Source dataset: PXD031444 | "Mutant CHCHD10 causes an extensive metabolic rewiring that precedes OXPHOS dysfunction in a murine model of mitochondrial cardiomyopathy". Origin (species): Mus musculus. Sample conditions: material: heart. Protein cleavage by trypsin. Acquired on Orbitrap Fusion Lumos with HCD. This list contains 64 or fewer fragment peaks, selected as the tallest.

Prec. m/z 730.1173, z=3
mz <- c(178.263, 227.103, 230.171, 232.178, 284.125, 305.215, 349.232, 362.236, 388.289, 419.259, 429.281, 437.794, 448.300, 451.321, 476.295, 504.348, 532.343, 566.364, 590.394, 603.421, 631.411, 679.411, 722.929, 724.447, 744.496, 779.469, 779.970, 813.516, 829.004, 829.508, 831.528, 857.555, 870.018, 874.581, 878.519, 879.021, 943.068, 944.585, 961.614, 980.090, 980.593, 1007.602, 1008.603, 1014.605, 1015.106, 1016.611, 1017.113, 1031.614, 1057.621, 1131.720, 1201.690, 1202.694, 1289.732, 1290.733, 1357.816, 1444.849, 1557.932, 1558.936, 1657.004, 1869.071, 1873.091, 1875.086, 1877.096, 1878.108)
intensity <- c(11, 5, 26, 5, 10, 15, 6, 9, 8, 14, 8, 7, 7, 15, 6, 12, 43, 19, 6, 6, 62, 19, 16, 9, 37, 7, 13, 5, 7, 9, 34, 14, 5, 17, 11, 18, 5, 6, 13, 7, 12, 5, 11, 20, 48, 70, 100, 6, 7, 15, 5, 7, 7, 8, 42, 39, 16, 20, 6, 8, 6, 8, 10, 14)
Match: [+304.2071]-GGLVISPEGLSPAVRK[+304.2071] 99%
Modifications: a TMTpro tag on the N-terminus and a TMTpro tag on K16 | Monoisotopic mass: 2187.3236 Da | Precursor mass error: +2.9 ppm
Matched peaks: int PE (227.10); int PEG (284.13); whole tag (305.22); b1 (362.24); b2 (419.26); y5-17(2+) (429.28); y5(2+) (437.79); y1 (451.32); a3 (504.35); b3 (532.34); y8(2+) (566.36); y2-17 (590.39); a4 (603.42); b4 (631.41); y10(2+) (679.41); y11(2+) (722.93); precursor-17(3+) (724.45); b5 (744.50); y12(2+) (779.47); y12(2+) M+1 (779.97); b6-18 (813.52); y13(2+) (829.00); y13(2+) M+1 (829.51); b6 (831.53); y5-17 (857.56); y5 (874.58); y6-17 (944.59); y6 (961.61); b8 (1057.62); y8 (1131.72); y10 (1357.82); y11 (1444.85); y12 (1557.93); y12 M+1 (1558.94); y13 (1657.00)